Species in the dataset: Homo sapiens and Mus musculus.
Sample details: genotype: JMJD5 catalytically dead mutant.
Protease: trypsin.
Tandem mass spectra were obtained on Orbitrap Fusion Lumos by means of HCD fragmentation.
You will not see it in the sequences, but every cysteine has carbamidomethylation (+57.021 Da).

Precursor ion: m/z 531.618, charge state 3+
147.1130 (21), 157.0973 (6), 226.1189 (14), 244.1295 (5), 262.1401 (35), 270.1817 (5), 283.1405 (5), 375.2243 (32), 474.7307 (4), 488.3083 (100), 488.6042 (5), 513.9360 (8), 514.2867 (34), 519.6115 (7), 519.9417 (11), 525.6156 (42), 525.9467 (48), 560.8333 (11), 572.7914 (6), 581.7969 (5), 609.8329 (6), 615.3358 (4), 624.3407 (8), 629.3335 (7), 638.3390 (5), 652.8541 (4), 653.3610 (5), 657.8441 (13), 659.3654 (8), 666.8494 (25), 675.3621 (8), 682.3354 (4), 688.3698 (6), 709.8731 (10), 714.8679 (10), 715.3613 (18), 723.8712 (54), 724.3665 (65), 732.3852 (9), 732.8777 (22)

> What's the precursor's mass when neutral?
In daltons, 1591.832, from (m/z − 1.00728) × 3.

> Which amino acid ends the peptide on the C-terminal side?
Lysine, K.

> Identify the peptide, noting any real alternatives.
EEVDRYRITIGNK (confidence 99%)

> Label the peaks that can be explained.
147.1130 is y1 | 560.8333 is y9(2+) | 488.6042 is y12(3+) | 474.7307 is b7(2+) | 581.7969 is b9(2+) | 638.3390 is b10(2+) | 666.8494 is b11(2+) | 723.8712 is b12(2+) | 244.1295 is y2-17 | 609.8329 is y10-17(2+) | 659.3654 is y11-17(2+) | 572.7914 is b9-18(2+) | 629.3335 is b10-18(2+) | 657.8441 is b11-18(2+) | 714.8679 is b12-18(2+) | 715.3613 is b12-17(2+) | 525.6156 is prec-18(3+) | 525.9467 is prec-17(3+) | 724.3665 is b12(2+)+i